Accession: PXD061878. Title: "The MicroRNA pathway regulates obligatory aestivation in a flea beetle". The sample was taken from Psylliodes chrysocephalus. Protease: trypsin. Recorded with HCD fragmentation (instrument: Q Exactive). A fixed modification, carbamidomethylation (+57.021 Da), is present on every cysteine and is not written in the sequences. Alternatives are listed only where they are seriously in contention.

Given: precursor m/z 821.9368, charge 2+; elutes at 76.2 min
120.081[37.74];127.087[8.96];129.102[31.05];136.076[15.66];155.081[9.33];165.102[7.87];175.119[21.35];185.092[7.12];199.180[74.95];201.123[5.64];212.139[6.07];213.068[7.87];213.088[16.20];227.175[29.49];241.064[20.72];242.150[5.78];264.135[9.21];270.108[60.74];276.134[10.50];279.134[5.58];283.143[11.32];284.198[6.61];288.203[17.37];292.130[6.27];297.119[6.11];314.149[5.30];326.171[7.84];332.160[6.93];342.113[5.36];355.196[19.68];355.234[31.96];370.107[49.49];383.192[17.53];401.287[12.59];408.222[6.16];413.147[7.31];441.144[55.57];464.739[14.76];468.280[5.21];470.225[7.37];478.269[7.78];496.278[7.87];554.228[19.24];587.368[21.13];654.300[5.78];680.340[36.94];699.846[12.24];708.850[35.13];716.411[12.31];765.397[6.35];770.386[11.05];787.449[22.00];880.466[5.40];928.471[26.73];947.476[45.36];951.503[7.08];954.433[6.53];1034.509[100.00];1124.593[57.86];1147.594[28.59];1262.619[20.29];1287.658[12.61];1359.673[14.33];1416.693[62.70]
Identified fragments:
- 175.12: y1
- 288.20: y2
- 401.29: y3
- 587.37: y4
- 716.41: y5
- 787.45: y6
- 947.48: y7
- 1034.51: y8
- 1147.59: y9
- 1262.62: y10
- 1359.67: y11
- 680.34: y11^2
- 1416.69: y12
- 708.85: y12^2
- 765.40: y13^2
- 227.18: b2
- 284.20: b3
- 496.28: b5
- 699.85: y12-H2O^2
- 478.27: b5-H2O
- 199.18: a2
- 468.28: a5
- 127.09: internal-GP-CO
- 155.08: internal-GP
- 185.09: internal-PD-CO
- 201.12: internal-LS
- 213.09: internal-PD
- 270.11: internal-GPD
- 326.17: internal-PDL
- 383.19: internal-IGPD
Possible identities:
1) LIGPDLSCAEWILR: 0.99
Molecular formula: C74H119N19O21S; Cleavages seen: 13 of 13; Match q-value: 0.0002; Protein's organism: Psylliodes chrysocephalus; Measured neutral mass: 1641.859 Da; Residues whose order the peaks leave open: none